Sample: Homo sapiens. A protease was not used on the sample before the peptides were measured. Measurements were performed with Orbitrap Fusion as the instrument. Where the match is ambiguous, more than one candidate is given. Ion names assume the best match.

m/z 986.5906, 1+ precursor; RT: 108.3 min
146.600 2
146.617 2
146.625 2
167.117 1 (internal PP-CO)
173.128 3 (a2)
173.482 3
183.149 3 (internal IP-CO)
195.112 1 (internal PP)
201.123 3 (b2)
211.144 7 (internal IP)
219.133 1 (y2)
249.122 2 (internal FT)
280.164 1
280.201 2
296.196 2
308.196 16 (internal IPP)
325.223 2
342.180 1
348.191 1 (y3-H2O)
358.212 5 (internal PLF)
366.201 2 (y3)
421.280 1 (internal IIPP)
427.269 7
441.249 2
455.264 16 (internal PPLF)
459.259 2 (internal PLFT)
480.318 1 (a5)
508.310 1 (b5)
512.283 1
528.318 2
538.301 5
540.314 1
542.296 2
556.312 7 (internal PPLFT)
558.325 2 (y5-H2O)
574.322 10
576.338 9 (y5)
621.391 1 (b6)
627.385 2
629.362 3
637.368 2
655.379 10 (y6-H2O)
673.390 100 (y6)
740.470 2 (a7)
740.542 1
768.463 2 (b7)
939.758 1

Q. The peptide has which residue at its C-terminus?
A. Valine [V].

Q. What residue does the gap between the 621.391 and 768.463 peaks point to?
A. The difference is 147.072, which corresponds to phenylalanine (F), residue mass 147.068.

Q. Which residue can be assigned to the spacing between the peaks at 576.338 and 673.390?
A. Between the peaks lies a gap of 97.052, matching proline (P), for which the residue mass is 97.053.

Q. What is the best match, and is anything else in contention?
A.
- SIIPPLFTV	99%

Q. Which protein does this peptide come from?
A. Translocon-associated protein subunit delta (SSR4, P51571), residues 126 to 134.

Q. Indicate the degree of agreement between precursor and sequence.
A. Since the calculated m/z is 986.5921, the error works out to -1.5 ppm.

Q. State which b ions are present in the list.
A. b2, b5, b6 and b7.

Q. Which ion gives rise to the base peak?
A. The ion observed at m/z 673.390 is y6. It represents the last 6 residues (PPLFTV), charge 1+.